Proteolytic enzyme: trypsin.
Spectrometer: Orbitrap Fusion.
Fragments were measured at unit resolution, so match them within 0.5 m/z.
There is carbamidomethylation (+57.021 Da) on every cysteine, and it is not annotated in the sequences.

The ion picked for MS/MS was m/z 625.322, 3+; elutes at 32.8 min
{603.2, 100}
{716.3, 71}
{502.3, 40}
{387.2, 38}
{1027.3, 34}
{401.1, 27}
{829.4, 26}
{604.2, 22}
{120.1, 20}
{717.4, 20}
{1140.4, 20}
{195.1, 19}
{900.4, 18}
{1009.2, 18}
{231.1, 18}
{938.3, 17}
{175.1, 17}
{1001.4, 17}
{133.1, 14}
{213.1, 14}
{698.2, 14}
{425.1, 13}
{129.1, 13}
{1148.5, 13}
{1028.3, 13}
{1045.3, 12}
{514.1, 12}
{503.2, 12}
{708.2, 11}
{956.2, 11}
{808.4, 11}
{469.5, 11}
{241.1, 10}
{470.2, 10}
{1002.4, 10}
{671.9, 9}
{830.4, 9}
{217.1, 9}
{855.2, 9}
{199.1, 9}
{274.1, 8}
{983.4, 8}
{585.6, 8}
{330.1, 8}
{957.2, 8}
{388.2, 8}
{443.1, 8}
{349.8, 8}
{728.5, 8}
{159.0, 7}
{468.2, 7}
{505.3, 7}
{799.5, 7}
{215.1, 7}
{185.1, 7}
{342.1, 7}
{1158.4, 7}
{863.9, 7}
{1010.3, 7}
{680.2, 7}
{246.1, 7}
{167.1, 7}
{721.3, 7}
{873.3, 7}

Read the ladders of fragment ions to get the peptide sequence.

Given a precursor m/z of 625.322 and a charge of 3+, the neutral mass equals 1872.944 Da.

y ladder, starting at 19.018 for water plus a proton, read from the C-terminus:
y1 175.1: +156.1 = R
y2 274.1: +99.0 = V
y3 387.2: +113.1 = L/I
y4 502.3: +115.1 = D
y5 603.2: +100.9 = T
y6 716.3: +113.1 = L/I
y7 829.4: +113.1 = L/I
y8 900.4: +71.0 = A
y9 1001.4: +101.0 = T
y10 1148.5: +147.1 = F
Between the last y ion and the whole peptide (MH+): 725.5 = a gap, left open

b series, read from the N-terminus, starting from a proton (1.007):
b(n) 873.3: +872.3 = a gap, left open
b(n) 1045.3: +172.0 = possibly A + T, or D + G (order not shown)
b(n) 1158.4: +113.1 = L/I

Sequence with mass gaps: <gap 725.5>FTALLTDLVR. Mass does not tell L from I, so L stands for either.

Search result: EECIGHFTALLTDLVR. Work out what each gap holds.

725.5 = EEC(cam)IGH (calculated 725.280)
Total: 1872.940 Da calculated, 1872.944 Da from the precursor.

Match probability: 0.99
Interpreted peaks: y5 603.2; y6 716.3; y4 502.3; y3 387.2; b9-H2O 1027.3; b3-H2O 401.1; y7 829.4; y5 isotope 604.2; F immonium 120.1; y6 isotope 717.4; y8 900.4; a2 231.1; y1 175.1; y9 1001.4; a6 or y6-H2O 698.2; y10 1148.5; b9-H2O isotope 1028.3; b9 1045.3; b4-H2O or b9-H2O++ 514.1; y4 isotope 503.2; b6-H2O 708.2; y14++ 808.4; b2-H2O 241.1; y9 isotope 1002.4; y12++ 671.9; y7 isotope 830.4; b7-H2O 855.2; y2 274.1; y3 isotope 388.2; y13++ 728.5; y14-H2O++ 799.5; b10 1158.4; y15-H2O++ 863.9; b7 873.3